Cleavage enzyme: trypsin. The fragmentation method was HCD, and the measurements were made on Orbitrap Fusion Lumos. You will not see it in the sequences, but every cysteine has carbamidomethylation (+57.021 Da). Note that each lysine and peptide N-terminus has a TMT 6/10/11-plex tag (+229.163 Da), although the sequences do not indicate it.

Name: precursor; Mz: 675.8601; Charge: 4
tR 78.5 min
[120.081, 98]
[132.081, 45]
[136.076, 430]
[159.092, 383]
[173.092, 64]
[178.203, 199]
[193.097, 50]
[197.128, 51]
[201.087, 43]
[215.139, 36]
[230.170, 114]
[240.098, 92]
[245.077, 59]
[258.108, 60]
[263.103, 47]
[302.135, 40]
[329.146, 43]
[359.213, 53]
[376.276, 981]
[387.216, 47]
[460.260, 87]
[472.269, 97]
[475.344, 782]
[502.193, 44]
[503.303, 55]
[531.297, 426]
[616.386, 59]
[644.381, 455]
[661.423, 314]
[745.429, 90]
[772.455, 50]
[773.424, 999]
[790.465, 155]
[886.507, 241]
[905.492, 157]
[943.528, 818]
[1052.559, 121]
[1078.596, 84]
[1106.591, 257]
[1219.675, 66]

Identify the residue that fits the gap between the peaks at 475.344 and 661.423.
The two peaks differ by 186.079; this matches tryptophan (W), residue mass 186.079.

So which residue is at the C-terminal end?
That is lysine (K).

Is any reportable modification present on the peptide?
No reportable modification.

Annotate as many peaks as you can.
120.081 F immonium; 136.076 Y immonium; 159.092 W immonium; 173.092 TA internal; 197.128 LT-H2O internal; 201.087 AE internal; 215.139 LT internal; 230.170 cleaved tag; 240.098 EQ-H2O internal; 245.077 DE internal; 258.108 EQ internal; 263.103 FD internal; 302.135 TAE internal; 329.146 AEQ internal; 359.213 b1; 376.276 y1; 460.260 b2; 475.344 y2; 503.303 a3; 531.297 b3; 616.386 a4; 644.381 b4; 661.423 y3; 745.429 a5; 772.455 y4-H2O; 773.424 b5; 790.465 y4; 886.507 b6; 905.492 y5; 943.528 b7; 1052.559 y6; 1078.596 a8; 1106.591 b8; 1219.675 b9

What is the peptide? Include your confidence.
ETAIELGYLTAEQFDEWVK (very strong)

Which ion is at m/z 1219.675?
Peak at m/z 1219.675, assigned b9: the first 9 residues (ETAIELGYL), charge 1+.

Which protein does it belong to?
Fumarate hydratase, mitochondrial (Fh, P97807), residues 481 to 499; the same sequence is also encoded elsewhere (other genes: 1).